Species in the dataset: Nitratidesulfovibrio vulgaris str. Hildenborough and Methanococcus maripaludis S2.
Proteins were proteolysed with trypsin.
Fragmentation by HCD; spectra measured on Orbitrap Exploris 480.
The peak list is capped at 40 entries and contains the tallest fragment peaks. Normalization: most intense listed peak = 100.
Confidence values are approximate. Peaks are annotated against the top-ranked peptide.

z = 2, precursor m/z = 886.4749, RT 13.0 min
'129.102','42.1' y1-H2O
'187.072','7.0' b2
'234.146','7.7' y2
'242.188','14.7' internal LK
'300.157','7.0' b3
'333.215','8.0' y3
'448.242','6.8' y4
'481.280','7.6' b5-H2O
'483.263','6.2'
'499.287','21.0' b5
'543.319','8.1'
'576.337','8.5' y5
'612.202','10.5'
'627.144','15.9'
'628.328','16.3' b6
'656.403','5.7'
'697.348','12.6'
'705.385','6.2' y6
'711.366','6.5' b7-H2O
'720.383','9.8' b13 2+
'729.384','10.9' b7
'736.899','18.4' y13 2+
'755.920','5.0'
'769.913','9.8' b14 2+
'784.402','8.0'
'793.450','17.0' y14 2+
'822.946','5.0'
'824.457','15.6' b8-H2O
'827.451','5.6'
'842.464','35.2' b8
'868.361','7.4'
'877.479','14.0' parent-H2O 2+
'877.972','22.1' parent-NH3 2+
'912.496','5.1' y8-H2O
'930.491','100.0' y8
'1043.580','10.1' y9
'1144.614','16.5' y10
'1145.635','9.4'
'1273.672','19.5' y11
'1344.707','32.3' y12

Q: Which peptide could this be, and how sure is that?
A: GELKAETIPQEKDVSK
Posterior probability: 99%
Alternatives: none

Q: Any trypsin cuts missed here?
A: 2, after K4 and K12.

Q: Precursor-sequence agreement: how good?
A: Expected m/z 886.4754; deviation -0.6 ppm.